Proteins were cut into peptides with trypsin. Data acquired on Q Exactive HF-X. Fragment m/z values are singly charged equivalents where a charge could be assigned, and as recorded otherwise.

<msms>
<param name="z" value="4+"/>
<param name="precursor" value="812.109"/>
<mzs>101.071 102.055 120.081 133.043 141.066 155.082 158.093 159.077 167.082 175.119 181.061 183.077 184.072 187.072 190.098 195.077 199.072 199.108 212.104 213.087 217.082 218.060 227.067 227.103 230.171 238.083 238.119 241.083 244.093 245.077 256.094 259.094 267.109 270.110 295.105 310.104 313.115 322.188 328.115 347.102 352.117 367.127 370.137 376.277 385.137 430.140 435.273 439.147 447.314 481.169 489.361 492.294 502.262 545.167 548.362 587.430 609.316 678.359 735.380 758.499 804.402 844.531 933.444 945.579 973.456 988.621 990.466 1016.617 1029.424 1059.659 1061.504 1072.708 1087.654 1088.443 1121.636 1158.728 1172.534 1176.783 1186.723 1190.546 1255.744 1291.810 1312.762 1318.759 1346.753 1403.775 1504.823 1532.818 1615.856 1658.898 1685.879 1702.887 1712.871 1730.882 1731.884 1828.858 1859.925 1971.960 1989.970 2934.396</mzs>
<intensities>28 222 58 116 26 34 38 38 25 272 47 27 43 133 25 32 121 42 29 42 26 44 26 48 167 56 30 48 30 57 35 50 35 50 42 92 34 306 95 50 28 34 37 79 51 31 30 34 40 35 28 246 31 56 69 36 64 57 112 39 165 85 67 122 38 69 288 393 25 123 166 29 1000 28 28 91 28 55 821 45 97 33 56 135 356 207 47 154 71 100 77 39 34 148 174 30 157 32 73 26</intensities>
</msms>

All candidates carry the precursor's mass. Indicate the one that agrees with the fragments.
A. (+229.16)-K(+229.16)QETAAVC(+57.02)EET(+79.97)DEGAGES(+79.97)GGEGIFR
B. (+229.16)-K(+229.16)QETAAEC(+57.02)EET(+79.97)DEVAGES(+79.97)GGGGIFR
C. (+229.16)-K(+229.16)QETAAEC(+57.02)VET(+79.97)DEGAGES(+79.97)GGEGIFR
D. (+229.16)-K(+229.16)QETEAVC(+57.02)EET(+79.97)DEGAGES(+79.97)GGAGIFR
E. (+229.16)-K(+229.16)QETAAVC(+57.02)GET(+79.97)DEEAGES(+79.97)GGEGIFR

E fits best. Tally of matched b and y ions: 15 for A, 9 for B, 13 for C, 7 for D and 18 for E.

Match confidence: very strong, 99%
Labelled peaks: {"1087.654": "b6", "1186.723": "b7", "1016.617": "b5", "1346.753": "b8", "322.188": "y2", "990.466": "y10-H3PO4", "175.119": "y1", "492.294": "y4", "102.055": "imm(E)", "1403.775": "b9", "1731.884": "b12-H3PO4 isotope", "230.171": "cleaved tag", "1061.504": "y11-H3PO4", "804.402": "y8-H3PO4", "1859.925": "b13-H3PO4", "1532.818": "b10", "1730.882": "b12-H3PO4", "1318.759": "a8", "187.072": "int GE", "1059.659": "a6", "945.579": "b4", "133.043": "imm(C(cam))", "735.380": "y7", "1158.728": "a7", "844.531": "b3", "1615.856": "b11-H3PO4", "988.621": "a5", "933.444": "y9-H3PO4", "120.081": "imm(F)", "678.359": "y6", "245.077": "int DE", "259.094": "int EE", "347.102": "int C(+57.02)GE", "241.083": "int EE-H2O", "1504.823": "a10", "1190.546": "y12-H3PO4", "218.060": "int C(+57.02)G", "158.093": "y1-NH3", "159.077": "int GE-CO", "587.430": "b1", "244.093": "int GGE", "435.273": "y3", "1828.858": "b12", "1172.534": "b17++", "101.071": "imm(Q)", "1088.443": "y10", "227.067": "int DE-H2O", "217.082": "int DE-CO"}